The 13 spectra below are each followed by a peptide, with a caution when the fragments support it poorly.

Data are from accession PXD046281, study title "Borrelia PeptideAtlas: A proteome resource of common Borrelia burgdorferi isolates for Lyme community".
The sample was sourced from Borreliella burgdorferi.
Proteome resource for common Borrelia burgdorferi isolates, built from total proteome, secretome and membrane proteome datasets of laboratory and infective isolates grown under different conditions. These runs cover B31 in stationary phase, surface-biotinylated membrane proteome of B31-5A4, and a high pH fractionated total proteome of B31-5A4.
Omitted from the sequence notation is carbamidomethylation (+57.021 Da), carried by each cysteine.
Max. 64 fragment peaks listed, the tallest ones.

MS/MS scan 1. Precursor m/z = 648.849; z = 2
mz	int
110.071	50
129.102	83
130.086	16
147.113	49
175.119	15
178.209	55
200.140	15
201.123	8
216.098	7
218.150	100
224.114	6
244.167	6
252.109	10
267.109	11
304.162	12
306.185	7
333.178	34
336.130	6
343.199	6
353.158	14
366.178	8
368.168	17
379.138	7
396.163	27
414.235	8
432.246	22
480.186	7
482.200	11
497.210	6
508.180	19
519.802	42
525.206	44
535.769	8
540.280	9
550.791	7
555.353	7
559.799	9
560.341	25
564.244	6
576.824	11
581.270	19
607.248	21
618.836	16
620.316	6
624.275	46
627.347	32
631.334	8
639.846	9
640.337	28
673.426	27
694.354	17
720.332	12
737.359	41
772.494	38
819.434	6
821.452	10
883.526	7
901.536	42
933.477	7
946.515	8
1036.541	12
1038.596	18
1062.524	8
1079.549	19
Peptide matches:
1. [Acetyl]-TN[Deamidated]HEVIKVDAK 90%
Ion assignments: 110.07 is H immonium | 129.10 is y1-H2O | 130.09 is y1-NH3 | 147.11 is y1 | 200.14 is y2-H2O | 201.12 is y2-NH3 | 218.15 is y2 | 267.11 is internal HE | 333.18 is y3 | 343.20 is internal KVD | 366.18 is internal HEV | 414.24 is y4-H2O | 432.25 is y4 | 519.80 is y9^2 | 560.34 is y5 | 640.34 is precursor-NH3^2 | 673.43 is y6 | 772.49 is y7 | 883.53 is y8-H2O | 901.54 is y8 | 1038.60 is y9 | 1079.55 is b9

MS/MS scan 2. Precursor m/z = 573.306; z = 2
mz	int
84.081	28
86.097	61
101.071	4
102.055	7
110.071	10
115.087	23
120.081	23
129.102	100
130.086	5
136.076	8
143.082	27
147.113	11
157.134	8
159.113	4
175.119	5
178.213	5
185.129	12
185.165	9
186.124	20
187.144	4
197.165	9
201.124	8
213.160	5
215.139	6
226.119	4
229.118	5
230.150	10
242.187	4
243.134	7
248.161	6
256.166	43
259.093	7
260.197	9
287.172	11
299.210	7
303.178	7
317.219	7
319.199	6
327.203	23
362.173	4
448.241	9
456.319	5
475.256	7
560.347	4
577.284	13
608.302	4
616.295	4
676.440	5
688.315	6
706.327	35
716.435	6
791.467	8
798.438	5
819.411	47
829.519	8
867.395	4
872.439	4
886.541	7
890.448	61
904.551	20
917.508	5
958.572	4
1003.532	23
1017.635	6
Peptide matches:
1. [Acetyl]-VIAIEEEATK via the M+1 peak 90%
Ion assignments: 84.08 is K-NH3 immonium | 86.10 is L/I immonium | 102.06 is E immonium | 129.10 is y1-H2O | 130.09 is y1-NH3 | 147.11 is y1 | 230.15 is y2-H2O | 248.16 is y2 | 319.20 is y3 | 448.24 is y4 | 577.28 is y5 | 688.32 is y6-H2O | 706.33 is y6 | 819.41 is y7 | 872.44 is y8-H2O | 890.45 is y8 | 1003.53 is y9

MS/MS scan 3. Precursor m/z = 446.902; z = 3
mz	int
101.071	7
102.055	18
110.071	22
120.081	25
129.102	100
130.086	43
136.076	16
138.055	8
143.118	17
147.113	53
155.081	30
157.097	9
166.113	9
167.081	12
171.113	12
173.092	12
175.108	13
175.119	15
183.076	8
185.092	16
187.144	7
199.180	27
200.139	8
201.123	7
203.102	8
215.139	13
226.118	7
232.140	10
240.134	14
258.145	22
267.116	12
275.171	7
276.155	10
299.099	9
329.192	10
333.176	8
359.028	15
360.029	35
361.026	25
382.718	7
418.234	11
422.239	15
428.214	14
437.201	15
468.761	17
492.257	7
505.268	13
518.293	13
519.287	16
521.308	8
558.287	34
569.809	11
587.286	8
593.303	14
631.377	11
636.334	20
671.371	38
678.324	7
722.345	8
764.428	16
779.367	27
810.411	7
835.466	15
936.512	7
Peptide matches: not identified

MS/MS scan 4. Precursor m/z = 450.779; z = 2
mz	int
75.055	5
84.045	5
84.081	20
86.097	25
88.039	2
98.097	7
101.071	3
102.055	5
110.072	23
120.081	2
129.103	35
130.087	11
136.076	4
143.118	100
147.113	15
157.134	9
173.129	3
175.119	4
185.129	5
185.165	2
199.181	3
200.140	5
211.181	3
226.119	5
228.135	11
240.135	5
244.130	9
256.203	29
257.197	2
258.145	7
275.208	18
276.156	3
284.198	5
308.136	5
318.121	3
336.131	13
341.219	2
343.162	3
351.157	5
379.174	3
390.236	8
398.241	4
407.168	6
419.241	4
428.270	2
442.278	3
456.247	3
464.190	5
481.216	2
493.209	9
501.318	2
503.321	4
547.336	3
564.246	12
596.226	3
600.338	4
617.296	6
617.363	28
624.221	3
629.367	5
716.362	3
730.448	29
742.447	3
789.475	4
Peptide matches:
1. [Acetyl]-KLNLTAAK 99%
Ion assignments: 84.08 is K-NH3 immonium | 86.10 is L/I immonium | 129.10 is y1-H2O | 130.09 is y1-NH3 | 143.12 is a1 | 147.11 is y1 | 200.14 is y2-H2O | 226.12 is internal TAA-H2O | 228.14 is internal LN | 244.13 is internal TAA | 256.20 is a2 | 284.20 is b2 | 341.22 is internal LNL | 390.24 is y4 | 398.24 is b3 | 503.32 is y5 | 600.34 is y6-NH3 | 617.36 is y6 | 730.45 is y7

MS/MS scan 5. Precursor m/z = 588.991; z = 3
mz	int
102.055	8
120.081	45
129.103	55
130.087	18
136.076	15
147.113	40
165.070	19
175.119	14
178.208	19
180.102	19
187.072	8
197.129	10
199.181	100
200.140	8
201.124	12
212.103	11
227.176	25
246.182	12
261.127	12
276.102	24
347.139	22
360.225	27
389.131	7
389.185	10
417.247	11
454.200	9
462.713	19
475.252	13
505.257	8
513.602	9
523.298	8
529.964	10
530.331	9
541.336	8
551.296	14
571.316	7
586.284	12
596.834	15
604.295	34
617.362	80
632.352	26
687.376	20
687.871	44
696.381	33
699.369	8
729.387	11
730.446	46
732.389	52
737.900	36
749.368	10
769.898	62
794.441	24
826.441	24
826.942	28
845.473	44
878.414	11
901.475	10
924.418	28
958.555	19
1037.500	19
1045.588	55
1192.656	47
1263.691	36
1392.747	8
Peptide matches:
1. ILM[Oxidation]QAFSLLKEDGGVK 99%
Ion assignments: 102.06 is E immonium | 120.08 is F immonium | 129.10 is y1-H2O | 130.09 is y1-NH3 | 147.11 is y1 | 199.18 is a2 | 201.12 is internal SL | 227.18 is b2 | 246.18 is y2 | 261.13 is internal LM[Oxidation] | 276.10 is internal M[Oxidation]Q | 347.14 is internal M[Oxidation]QA | 360.23 is y4 | 389.19 is internal LM[Oxidation]Q | 475.25 is y5 | 513.60 is y14^3 | 523.30 is y10^2 | 551.30 is y15^3 | 586.28 is y6-H2O | 596.83 is y11^2 | 604.30 is y6 | 632.35 is y12^2 | 687.38 is y13-H2O^2 | 687.87 is y13-NH3^2 | 696.38 is y13^2 | 732.39 is y7 | 737.90 is y14-CH4SO^2 | 769.90 is y14^2 | 794.44 is y15-CH4SO^2 | 826.44 is y15^2 | 826.94 is y15^2 isotope | 845.47 is y8 | 958.56 is y9 | 1045.59 is y10 | 1192.66 is y11 | 1263.69 is y12

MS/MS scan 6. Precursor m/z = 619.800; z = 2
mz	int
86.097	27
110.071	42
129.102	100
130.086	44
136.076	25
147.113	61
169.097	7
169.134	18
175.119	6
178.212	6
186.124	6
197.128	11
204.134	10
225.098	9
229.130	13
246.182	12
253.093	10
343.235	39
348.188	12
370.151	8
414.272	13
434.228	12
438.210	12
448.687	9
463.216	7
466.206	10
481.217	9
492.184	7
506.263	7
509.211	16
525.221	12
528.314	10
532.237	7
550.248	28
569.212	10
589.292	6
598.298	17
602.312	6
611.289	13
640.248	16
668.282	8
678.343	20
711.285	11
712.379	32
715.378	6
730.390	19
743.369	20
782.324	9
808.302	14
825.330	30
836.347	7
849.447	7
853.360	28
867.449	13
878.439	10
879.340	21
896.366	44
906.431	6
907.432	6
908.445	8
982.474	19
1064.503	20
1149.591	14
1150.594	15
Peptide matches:
1. [Acetyl]-GGVDHW[Oxidation]NAPVK via the M+1 peak 90%
Ion assignments: 110.07 is H immonium | 129.10 is y1-H2O | 130.09 is y1-NH3 | 147.11 is y1 | 246.18 is y2 | 343.24 is y3 | 414.27 is y4 | 434.23 is y7^2 | 525.22 is internal HW[Oxidation]NA | 528.31 is y5 | 569.21 is internal DHW[Oxidation]N | 730.39 is y6 | 867.45 is y7 | 982.47 is y8

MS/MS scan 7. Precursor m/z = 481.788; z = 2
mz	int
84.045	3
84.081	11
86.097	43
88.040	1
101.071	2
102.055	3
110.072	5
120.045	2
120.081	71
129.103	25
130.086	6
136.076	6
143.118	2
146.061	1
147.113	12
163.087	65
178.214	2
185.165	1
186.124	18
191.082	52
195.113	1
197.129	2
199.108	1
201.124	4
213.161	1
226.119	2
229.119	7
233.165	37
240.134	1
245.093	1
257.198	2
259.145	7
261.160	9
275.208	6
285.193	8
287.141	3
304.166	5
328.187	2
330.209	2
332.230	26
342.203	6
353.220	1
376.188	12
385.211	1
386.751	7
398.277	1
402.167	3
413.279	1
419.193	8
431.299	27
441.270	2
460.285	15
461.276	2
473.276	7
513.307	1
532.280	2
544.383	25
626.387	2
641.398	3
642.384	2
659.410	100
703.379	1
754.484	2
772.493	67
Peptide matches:
1. [Acetyl]-FLDIVGKK via the M+1 peak 90%
Ion assignments: 84.08 is K-NH3 immonium | 86.10 is L/I immonium | 88.04 is D immonium | 120.08 is F immonium | 129.10 is y1-H2O | 130.09 is y1-NH3 | 147.11 is y1 | 185.17 is internal IV-CO | 186.12 is internal GK | 201.12 is internal LD-CO | 213.16 is internal IV | 229.12 is internal LD | 257.20 is y2-H2O | 275.21 is y2 | 285.19 is internal VGK | 328.19 is internal DIV | 330.21 is y6^2 | 332.23 is y3 | 342.20 is internal LDI | 385.21 is internal DIVG | 386.75 is y7^2 | 398.28 is internal IVGK | 431.30 is y4 | 441.27 is internal LDIV | 544.38 is y5 | 641.40 is y6-H2O | 642.38 is y6-NH3 | 659.41 is y6 | 754.48 is y7-H2O | 772.49 is y7

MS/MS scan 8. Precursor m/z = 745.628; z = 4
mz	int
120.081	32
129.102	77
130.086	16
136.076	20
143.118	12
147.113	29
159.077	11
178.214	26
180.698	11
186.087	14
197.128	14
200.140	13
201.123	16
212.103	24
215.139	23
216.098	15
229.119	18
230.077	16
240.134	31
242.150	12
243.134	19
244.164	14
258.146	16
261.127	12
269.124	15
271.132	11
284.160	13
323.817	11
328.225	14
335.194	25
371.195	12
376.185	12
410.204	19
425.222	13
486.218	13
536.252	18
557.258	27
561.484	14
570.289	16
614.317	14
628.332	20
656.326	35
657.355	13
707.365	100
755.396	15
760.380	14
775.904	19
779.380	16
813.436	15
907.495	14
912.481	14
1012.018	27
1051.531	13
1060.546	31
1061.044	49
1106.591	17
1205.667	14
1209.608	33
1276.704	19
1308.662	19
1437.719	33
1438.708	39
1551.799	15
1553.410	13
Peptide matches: unknown

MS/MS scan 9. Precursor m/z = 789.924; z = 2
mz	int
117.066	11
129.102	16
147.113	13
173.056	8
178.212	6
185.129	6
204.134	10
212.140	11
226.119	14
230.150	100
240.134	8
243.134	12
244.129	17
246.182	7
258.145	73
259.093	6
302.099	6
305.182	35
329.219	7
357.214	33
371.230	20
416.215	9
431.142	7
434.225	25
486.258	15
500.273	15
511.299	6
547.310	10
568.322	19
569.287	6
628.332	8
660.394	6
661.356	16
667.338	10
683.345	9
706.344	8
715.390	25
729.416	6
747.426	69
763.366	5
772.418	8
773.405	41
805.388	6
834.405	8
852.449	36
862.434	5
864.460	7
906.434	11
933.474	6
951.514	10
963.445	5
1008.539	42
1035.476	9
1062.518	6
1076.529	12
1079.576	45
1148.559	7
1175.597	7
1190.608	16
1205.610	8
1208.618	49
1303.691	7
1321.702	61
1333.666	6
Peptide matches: unknown

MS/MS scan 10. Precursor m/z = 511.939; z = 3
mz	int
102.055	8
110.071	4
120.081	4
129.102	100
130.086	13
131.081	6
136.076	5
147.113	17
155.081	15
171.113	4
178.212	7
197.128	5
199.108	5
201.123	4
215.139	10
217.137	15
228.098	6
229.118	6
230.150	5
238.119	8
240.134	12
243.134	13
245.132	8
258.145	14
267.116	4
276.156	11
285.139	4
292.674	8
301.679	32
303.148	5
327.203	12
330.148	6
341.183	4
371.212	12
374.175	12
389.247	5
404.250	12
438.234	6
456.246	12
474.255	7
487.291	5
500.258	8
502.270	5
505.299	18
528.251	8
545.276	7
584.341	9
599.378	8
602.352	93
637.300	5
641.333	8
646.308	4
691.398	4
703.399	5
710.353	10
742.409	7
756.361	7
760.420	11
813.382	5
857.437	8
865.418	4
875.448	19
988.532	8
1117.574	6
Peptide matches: no reliable match

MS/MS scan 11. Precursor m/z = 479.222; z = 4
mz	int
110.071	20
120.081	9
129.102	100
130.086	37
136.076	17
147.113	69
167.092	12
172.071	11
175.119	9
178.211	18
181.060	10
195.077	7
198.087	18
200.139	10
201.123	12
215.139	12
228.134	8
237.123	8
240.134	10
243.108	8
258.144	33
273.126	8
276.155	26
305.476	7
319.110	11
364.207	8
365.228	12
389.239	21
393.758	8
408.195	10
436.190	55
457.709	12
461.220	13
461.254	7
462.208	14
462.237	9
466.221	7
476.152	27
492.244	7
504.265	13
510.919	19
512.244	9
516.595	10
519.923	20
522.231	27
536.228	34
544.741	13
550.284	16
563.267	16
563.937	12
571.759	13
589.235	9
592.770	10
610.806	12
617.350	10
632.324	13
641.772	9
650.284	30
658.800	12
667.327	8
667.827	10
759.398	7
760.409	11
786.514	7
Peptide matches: no peptide assigned

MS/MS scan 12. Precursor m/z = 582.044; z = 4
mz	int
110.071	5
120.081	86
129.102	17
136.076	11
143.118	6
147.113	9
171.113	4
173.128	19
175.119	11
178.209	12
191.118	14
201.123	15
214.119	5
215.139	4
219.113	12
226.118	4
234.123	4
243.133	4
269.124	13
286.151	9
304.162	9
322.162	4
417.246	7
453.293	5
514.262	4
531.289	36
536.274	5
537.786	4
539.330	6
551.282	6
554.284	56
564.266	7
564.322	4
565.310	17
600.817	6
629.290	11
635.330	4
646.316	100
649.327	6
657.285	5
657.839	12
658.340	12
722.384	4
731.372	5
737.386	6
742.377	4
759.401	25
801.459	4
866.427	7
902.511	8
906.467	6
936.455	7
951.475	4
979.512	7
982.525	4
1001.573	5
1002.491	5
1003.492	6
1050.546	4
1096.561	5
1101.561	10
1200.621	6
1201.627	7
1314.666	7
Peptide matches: unassigned

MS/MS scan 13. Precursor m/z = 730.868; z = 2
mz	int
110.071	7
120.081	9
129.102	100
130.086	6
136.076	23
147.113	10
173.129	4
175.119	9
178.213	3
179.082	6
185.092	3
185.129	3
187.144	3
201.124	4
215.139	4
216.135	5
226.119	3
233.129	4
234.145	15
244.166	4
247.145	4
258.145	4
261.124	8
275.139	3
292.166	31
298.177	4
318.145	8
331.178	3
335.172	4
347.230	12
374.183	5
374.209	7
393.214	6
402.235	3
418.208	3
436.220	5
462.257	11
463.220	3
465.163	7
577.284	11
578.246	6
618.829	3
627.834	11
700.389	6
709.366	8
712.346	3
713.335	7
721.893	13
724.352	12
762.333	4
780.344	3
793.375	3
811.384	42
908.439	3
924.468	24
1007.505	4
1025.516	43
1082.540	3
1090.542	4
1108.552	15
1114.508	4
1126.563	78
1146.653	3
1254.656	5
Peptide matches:
1. [Acetyl]-YKTTLSFDDLSK via the M+1 peak 99%
Ion assignments: 120.08 is F immonium | 129.10 is y1-H2O | 130.09 is y1-NH3 | 136.08 is Y immonium | 147.11 is y1 | 173.13 is internal LS-CO | 187.14 is internal TL-CO | 201.12 is internal LS | 215.14 is internal TL | 216.14 is y2-H2O | 234.15 is y2 | 347.23 is y3 | 462.26 is y4 | 463.22 is internal LSFD | 465.16 is internal SFDD | 577.28 is y5 | 618.83 is y11-H2O^2 | 627.83 is y11^2 | 724.35 is y6 | 793.38 is y7-H2O | 811.38 is y7 | 924.47 is y8 | 1007.51 is y9-H2O | 1025.52 is y9 | 1108.55 is y10-H2O | 1126.56 is y10 | 1254.66 is y11